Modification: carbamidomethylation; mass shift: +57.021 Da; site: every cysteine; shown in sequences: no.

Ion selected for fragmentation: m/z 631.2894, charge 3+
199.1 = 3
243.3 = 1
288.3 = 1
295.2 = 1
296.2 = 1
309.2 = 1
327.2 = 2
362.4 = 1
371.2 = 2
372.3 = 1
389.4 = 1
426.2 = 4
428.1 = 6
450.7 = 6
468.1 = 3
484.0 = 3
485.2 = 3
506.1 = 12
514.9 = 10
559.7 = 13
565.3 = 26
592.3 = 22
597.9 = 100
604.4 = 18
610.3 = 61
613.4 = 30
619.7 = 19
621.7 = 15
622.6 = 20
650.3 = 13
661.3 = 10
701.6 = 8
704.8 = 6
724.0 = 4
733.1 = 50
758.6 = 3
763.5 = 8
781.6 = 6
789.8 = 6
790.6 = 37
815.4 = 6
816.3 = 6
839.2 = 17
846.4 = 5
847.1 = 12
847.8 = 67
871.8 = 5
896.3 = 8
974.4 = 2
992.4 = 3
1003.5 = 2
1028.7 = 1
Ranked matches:
  TPNDGSYEQHISHM(ox)QK(+4): confident, 99%
Modifications: oxidation on M14 and a SILAC label on K16; Formula: C78H114[2H]4N24O29S; Theoretical neutral mass: 1890.8468 Da; Precursor mass error: -0.2 ppm; Bonds covered: 10 of 15; Protein match: C2 domain-containing protein 5 (C2CD5, Q86YS7); Position in protein: 601-616; Observed mass: 1890.846 Da; Order not fixed by the main ion series: G5-S6, Y7-E8, S12-H13, M14-K16
Annotated peaks: 426.2 [y3]; 650.3 [y5]; 763.5 [y6]; 450.7 [y7++]; 514.9 [y8++]; 661.3 [y10++]; 733.1 [y12++]; 790.6 [y13++]; 847.8 [y14++]; 597.9 [y15+++]; 199.1 [b2]; 428.1 [b4]; 992.4 [b9]; 565.3 [b10++]; 621.7 [b11++]; 724.0 [y12-H2O++]; 468.1 [b5-NH3]; 846.4 [b8-H2O]; 506.1 [y8-H2O++ or y8-NH3++]

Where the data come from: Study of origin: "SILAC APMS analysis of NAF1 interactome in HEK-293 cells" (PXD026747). organism=Homo sapiens. Sample conditions: strain: Flp-In T-REx 293; material: cells; time: 3 h induction. The protein sample was treated with trypsin for digestion. Instrument of acquisition: LTQ Orbitrap Elite. Fragments were measured at unit resolution, so match them within 0.5 m/z.